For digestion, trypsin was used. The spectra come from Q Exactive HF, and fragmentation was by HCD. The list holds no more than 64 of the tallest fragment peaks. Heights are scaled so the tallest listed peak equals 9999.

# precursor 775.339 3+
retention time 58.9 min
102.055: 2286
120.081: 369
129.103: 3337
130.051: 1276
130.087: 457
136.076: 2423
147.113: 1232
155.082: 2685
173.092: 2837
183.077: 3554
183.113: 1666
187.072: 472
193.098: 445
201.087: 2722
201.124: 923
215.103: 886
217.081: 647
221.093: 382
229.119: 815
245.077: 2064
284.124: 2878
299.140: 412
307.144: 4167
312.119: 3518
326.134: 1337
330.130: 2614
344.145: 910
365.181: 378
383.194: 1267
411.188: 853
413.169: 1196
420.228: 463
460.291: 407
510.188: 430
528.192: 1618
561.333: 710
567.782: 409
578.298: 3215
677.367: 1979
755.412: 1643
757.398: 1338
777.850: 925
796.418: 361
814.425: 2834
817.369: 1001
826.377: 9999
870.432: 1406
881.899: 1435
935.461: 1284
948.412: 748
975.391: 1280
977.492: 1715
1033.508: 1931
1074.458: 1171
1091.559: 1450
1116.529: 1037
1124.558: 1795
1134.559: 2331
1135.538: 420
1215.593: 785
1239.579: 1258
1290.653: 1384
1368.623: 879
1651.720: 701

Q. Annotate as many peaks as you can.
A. {"y1": 147.113, "y2": 307.144, "y3": 420.228, "y5": 578.298, "y6": 677.367, "y7": 814.425, "y8": 977.492, "y9": 1124.558, "y10": 1239.579, "y11": 1368.623, "y13(2+)": 777.850, "y14(2+)": 826.377, "y16(2+)": 948.412, "b2": 201.087, "b3": 330.130, "y1-H2O": 129.103, "y1-NH3": 130.087, "y7-H2O": 796.418, "y14-H2O(2+)": 817.369, "y15-H2O(2+)": 881.899, "b2-H2O": 183.077, "b3-H2O": 312.119, "b4-H2O": 411.188, "a1": 102.055, "a2": 173.092, "PG internal": 155.082, "GE internal": 187.072, "EV-CO internal": 201.124, "VD internal": 215.103, "DE-CO internal": 217.081, "EV internal": 229.119, "DE internal": 245.077, "EPG internal": 284.124, "EVD-H2O internal": 326.134, "EVD internal": 344.145, "EPGE internal": 413.169, "PGEED internal": 528.192, "imm(F)": 120.081, "imm(Y)": 136.076}

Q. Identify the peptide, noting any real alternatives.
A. EAEVDEPGEEDFYHVGTIC[Carbamidomethyl]K - 99%

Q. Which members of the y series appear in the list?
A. y1, y2, y3, y5, y6, y7, y8, y9, y10, y11, y13, y14 and y16.